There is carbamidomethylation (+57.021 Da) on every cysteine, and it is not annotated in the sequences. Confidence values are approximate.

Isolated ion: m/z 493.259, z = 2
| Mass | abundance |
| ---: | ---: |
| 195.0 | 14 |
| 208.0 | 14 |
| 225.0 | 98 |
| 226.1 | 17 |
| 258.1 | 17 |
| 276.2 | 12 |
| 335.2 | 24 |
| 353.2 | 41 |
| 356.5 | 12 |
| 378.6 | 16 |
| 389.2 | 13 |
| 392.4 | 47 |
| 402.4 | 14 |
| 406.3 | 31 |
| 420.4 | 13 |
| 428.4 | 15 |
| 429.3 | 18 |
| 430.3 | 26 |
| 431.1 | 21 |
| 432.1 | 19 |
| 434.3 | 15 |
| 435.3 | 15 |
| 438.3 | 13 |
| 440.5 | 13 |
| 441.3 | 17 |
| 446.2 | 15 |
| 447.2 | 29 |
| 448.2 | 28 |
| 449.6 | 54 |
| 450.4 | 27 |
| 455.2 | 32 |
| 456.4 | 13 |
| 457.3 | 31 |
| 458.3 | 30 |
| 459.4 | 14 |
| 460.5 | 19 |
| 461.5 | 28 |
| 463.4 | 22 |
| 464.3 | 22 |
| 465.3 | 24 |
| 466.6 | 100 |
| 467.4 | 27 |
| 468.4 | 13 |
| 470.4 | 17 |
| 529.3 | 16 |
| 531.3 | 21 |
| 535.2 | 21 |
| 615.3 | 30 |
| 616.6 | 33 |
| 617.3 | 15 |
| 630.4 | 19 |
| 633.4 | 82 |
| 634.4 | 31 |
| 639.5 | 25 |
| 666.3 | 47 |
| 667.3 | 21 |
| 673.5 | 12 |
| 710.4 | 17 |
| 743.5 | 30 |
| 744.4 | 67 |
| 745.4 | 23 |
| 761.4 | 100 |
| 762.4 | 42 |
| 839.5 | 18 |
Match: SHQFPLEK, 99%
Modifications: none
Formula: C45H68N12O13
Calculated mass: 984.5029 Da
Matched intensity: 31%
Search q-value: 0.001
Protein: CAAX prenyl protease (TCDM_01645, V5DQF4)
Location: 231-238
Species: Trypanosoma cruzi
Order not shown by the fragments: F4-P5
Assigned peaks:
225.0,b2
258.1,y2-H2O
276.2,y2
335.2,b3-H2O
353.2,b3
389.2,y3
449.6,y7 2+
633.4,y5
634.4,y5 iso1
710.4,b6
761.4,y6
762.4,y6 iso1
839.5,b7

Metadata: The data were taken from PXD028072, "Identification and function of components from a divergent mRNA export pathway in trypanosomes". Organism(s): Trypanosoma cruzi Dm28c. Sample details: strain: Dm28c; genotype: wild type. Digestion: trypsin. The spectra were recorded on LTQ Orbitrap XL ETD. MS2 resolution: low (0.5 m/z tolerance).